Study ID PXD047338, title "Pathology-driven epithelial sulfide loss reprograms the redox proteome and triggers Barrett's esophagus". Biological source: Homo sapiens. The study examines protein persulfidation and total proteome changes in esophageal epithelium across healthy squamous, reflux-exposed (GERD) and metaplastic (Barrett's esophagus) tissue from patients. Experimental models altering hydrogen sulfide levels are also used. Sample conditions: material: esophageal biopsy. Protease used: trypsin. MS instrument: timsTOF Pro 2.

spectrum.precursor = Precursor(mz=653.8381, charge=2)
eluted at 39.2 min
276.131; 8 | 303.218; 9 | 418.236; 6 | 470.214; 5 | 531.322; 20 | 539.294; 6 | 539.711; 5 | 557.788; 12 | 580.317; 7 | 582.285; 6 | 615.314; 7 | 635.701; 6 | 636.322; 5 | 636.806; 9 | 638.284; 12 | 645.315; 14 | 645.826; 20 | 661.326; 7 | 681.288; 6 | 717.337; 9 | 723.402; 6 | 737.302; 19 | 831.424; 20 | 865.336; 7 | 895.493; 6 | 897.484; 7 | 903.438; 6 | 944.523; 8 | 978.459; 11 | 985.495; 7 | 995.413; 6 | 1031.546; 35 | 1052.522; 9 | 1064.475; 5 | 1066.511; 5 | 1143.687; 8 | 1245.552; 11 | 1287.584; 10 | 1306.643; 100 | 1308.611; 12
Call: FQSLNADIN[Deamidated]KR (95%)
PTMs: deamidation on N9 | Chemical formula: C56H91N17O19 | Precursor mass error: -4.6 ppm | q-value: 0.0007 | Organism: Homo sapiens | Measured neutral mass: 1305.662 Da | Order not fixed by the main ion series: N5-A6, K10-R11
Fragment matches:
276.131; 8 "b2" | 303.218; 9 "y2" | 418.236; 6 "y3" | 470.214; 5 "?" | 531.322; 20 "y4" | 539.294; 6 "?" | 539.711; 5 "?" | 557.788; 12 "b10-18^2+" | 580.317; 7 "y10^2+" | 582.285; 6 "?" | 615.314; 7 "?" | 635.701; 6 "?" | 636.322; 5 "?" | 636.806; 9 "?" | 638.284; 12 "?" | 645.315; 14 "p-17^2+" | 645.826; 20 "?" | 661.326; 7 "b6" | 681.288; 6 "?" | 717.337; 9 "?" | 723.402; 6 "?" | 737.302; 19 "?" | 831.424; 20 "y7" | 865.336; 7 "?" | 895.493; 6 "?" | 897.484; 7 "?" | 903.438; 6 "?" | 944.523; 8 "y8" | 978.459; 11 "?" | 985.495; 7 "?" | 995.413; 6 "?" | 1031.546; 35 "y9" | 1052.522; 9 "?" | 1064.475; 5 "?" | 1066.511; 5 "?" | 1143.687; 8 "?" | 1245.552; 11 "?" | 1287.584; 10 "?" | 1306.643; 100 "?" | 1308.611; 12 "?"